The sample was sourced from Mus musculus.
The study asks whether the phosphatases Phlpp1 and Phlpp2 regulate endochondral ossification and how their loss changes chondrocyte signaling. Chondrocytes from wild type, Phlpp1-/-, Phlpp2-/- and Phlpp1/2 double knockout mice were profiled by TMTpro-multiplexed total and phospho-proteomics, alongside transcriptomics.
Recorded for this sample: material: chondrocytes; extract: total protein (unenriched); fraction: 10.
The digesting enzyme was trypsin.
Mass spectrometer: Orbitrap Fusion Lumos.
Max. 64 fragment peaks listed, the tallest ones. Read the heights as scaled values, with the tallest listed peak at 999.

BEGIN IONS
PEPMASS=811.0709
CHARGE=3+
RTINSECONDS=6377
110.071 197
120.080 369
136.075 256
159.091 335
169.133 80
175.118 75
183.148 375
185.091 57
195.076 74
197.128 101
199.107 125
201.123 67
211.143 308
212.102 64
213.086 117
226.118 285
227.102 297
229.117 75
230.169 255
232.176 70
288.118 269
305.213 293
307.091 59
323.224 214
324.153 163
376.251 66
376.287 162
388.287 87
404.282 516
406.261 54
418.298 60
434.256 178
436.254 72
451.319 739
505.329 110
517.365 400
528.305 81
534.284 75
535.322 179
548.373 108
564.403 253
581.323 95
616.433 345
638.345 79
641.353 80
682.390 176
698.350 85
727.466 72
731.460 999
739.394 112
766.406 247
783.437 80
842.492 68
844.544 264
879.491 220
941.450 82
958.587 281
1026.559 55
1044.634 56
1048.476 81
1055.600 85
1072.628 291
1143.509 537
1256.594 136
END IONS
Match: (+304.21)-EFGTSDSDLWM(+15.99)DYIK(+304.21)
Reliability: confident
Runners-up: n/a
PTMs: a TMTpro tag on the N-terminus, oxidation on M11 and a TMTpro tag on K15; Calculated monoisotopic mass: 2430.1910 Da; Share of listed intensity explained: 30%; Backbone bonds with an ion: 11 of 14; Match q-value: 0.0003; Protein: U3 small nucleolar RNA-associated protein 6 homolog (Utp6, Q8VCY6); Protein positions: 540-554; Stretches of unproven order: S5-D6, S7-D8, W10-M11
Interpreted peaks:
imm F: 120.080
imm Y: 136.075
imm W: 159.091
whole tag: 305.213
a(1): 406.261
b(1): 434.256
y(1): 451.319
y(2): 564.403
b(2): 581.323
b(3): 638.345
y(3): 727.466
b(4): 739.394
y(4): 842.492
b(6): 941.450
b(8): 1143.509
b(9): 1256.594